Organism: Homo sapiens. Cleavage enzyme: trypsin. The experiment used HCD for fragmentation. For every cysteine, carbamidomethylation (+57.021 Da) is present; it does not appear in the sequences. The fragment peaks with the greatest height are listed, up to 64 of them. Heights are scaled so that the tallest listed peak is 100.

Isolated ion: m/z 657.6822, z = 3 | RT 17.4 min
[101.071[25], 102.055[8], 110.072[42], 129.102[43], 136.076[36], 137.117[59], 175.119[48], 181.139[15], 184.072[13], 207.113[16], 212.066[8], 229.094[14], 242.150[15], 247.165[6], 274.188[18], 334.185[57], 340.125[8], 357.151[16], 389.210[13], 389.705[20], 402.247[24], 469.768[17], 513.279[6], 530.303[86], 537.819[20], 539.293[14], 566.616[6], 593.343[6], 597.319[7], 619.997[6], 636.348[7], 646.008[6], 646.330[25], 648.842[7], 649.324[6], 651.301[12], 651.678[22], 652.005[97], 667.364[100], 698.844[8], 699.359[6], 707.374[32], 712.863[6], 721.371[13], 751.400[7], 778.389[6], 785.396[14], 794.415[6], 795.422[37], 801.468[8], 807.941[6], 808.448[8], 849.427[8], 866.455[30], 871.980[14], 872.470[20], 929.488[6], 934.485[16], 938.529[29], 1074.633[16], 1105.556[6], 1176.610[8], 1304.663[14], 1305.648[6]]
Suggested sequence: NNQIRKTSYAQHQQVR [0.99]
PTMs: none | Theoretical neutral mass: 1970.0195 Da | Precursor error: +2.7 ppm | Matched intensity: 63% | Observed mass: 1970.025 Da
Peak assignments:
101.071	imm. Q
110.072	imm. H
136.076	imm. Y
175.119	y_1+
212.066	b_2-NH3+
229.094	b_2+
242.150	int(QI)
274.188	y_2+
334.185	y_5++
340.125	b_3-NH3+
357.151	b_3+
389.705	y_6-NH3++
402.247	y_3+
513.279	y_4-NH3+
530.303	y_4+
651.678	p-H2O+++
652.005	p-NH3+++
667.364	y_5+
712.863	b_12-NH3++
721.371	b_12++
751.400	y_12++
778.389	y_6-NH3+
785.396	b_13++
795.422	y_6+
807.941	y_13++
808.448	y_13++ 13C
849.427	b_14++
866.455	y_7+
871.980	y_14++
1176.610	b_10+
1304.663	b_11+